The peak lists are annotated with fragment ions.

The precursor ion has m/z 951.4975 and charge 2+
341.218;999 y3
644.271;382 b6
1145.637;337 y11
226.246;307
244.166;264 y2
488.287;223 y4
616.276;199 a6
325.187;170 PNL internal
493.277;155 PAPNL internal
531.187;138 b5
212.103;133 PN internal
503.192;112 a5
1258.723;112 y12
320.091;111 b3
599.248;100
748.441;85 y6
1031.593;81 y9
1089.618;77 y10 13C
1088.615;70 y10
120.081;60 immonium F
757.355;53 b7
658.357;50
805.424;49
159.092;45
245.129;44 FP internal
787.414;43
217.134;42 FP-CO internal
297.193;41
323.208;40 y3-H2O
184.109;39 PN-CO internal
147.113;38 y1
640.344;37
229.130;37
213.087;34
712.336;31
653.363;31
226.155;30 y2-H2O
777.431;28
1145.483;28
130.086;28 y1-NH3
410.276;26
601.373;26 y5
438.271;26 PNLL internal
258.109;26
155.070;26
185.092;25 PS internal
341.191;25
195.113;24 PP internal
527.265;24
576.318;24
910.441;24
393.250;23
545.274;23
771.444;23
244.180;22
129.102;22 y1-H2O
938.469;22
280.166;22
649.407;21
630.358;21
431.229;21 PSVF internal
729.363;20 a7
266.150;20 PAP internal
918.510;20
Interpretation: C[Trioxidation]PAPNLLGGPSVFIFPPK - 0.85
Modifications: trioxidation on C1 | Chemical formula: C89H136N20O24S | Theoretical neutral mass: 1900.9757 Da | Precursor mass error: +2.5 ppm | Share of listed intensity explained: 77% | Backbone bonds with an ion: 12 of 17 | Precursor neutral mass: 1900.980 Da | Residues whose order the peaks leave open: C1-A3, P4-N5, P10-V12

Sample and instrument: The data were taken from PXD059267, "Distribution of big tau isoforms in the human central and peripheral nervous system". The biological source of the sample is Homo sapiens. Digestion of the proteins employed trypsin. Instrument: Orbitrap Exploris 480 (fragmentation by HCD).